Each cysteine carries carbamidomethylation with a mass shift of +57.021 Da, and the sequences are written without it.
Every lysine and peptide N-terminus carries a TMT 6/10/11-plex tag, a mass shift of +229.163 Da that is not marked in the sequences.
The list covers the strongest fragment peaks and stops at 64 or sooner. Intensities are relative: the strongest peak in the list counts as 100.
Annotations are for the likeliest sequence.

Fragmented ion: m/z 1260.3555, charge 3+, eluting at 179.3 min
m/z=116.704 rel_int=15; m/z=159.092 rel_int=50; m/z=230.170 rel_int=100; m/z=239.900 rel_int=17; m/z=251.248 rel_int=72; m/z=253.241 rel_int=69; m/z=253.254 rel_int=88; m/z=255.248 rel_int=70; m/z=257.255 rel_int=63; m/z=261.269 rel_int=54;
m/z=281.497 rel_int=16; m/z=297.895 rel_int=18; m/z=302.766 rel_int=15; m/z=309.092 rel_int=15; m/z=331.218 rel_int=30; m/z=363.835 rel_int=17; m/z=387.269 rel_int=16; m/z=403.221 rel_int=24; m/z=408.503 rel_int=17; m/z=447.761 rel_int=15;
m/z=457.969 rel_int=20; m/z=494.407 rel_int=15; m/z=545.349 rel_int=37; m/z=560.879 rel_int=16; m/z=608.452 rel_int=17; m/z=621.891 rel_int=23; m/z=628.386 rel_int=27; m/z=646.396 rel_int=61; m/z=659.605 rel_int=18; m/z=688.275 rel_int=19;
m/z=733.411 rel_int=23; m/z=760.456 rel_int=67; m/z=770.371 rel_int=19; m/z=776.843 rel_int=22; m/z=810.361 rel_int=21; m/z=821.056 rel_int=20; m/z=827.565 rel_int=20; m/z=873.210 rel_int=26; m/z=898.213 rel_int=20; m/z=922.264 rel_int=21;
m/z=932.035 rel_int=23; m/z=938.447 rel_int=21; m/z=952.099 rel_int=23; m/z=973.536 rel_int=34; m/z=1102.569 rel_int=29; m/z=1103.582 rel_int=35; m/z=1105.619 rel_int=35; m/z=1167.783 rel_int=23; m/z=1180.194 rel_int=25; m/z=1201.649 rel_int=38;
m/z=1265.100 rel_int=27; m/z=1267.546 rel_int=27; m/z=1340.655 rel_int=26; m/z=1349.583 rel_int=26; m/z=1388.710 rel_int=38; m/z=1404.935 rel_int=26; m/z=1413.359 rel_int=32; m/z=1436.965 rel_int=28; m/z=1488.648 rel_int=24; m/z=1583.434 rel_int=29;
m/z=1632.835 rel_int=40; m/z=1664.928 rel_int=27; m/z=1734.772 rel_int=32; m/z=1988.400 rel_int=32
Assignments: cleaved tag = 230.170, y4 = 760.456, b4 = 646.396, immonium W = 159.092, b9 = 1201.649, b3 = 545.349, b8 iso1 = 1103.582, y7 = 1105.619, b7 = 973.536, b1 = 331.218, b8 = 1102.569, b4-H2O = 628.386, int(PDYK) = 733.411
Shortlist: {"TLTTPTEEVWPGVTSLPDYKPTFPTWK": "90%"}
Mods: only the fixed ones
Formula: C170[13C]12H275N34[15N]3O49
Theoretical neutral mass: 3778.0478 Da
Cleavages seen: 8 of 26
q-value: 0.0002
Taxon: Mytilus galloprovincialis
Stretches of unproven order: L2-T3, P5-E7, W10-K20, P21-F23, P24-K27

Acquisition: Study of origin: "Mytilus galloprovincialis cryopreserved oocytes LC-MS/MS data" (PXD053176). The sample originates from Mytilus galloprovincialis. The sample: material: oocytes; multiplexed conditions: seawater control, DMSO 1.5 M, ethylene glycol 1.5 M, each cryoprotectant with flash freezing or monitored slow freezing; fraction: 7. The digest was prepared with trypsin. Mass spectrometer: LTQ Orbitrap Elite.